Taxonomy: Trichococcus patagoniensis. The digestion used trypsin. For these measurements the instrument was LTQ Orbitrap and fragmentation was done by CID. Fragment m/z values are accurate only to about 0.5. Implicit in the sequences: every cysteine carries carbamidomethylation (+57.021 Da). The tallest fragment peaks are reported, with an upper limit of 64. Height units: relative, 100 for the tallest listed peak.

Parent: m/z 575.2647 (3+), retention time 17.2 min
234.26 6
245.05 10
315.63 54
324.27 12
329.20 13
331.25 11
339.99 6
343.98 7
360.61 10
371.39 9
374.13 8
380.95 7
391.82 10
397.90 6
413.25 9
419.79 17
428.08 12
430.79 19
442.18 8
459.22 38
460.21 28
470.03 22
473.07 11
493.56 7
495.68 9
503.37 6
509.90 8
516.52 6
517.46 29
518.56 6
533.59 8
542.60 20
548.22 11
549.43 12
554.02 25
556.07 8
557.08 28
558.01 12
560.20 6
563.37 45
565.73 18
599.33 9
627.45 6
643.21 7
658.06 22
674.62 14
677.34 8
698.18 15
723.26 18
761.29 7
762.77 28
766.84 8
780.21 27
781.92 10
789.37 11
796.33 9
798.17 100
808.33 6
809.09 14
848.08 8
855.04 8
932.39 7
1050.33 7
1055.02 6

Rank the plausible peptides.
KAEEFSSM(ox)QAEWHK
How sure: 99%
Could also be: none

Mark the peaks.
315.63 [y7+++] | 329.20 [b3] | 470.03 [y3] | 473.07 [y7++] | 516.52 [y8++] | 560.20 [y9++] | 563.37 [b10++] | 599.33 [y4] | 698.18 [y11++] | 762.77 [y12++] | 780.21 [y6-H2O or b13-H2O++] | 789.37 [b13++ or y13-H2O++] | 798.17 [y6 or y13++]

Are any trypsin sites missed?
Yes; the enzyme missed 1, after K1.

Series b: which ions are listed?
b3 and b10.

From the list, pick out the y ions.
y3, y4, y7, y8, y9, y11 and y12.